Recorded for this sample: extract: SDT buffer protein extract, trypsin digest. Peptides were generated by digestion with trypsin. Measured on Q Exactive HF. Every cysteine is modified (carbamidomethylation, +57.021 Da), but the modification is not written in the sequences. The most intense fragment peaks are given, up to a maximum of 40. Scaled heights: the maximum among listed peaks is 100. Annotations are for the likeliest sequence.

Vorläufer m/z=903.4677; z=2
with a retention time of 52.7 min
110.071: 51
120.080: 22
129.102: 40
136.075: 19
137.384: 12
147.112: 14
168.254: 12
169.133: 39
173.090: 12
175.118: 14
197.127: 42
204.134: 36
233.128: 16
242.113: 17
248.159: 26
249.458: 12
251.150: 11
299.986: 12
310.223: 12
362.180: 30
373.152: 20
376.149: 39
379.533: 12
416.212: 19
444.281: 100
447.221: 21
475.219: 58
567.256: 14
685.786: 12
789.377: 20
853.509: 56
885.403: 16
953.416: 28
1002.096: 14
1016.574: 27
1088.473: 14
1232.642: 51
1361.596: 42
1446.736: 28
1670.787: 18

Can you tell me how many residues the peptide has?
16 residues in total.

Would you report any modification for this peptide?
No, none to report.

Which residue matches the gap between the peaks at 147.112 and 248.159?
The difference is 101.047, which corresponds to threonine (T), residue mass 101.048.

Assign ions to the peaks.
y1 +K at 147.112, y2 +T at 248.159, y4 +PV at 444.281, y8 at 853.509, y9 +Y at 1016.574, y11 +SE at 1232.642, y13 +DV at 1446.736, b2 +VP at 197.127, b4 +YD at 475.219, b8 at 953.416, y1-18 at 129.102, a2 at 169.133, a4 at 447.221, internal-PYD at 376.149, immonium Y at 136.075

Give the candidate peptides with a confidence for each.
VPYDVSEYPVNVPVTK
Est. probability: 99%

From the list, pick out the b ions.
b2, b4 and b8.

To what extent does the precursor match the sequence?
The theoretical m/z is 903.4696, which gives an error of -2.1 ppm.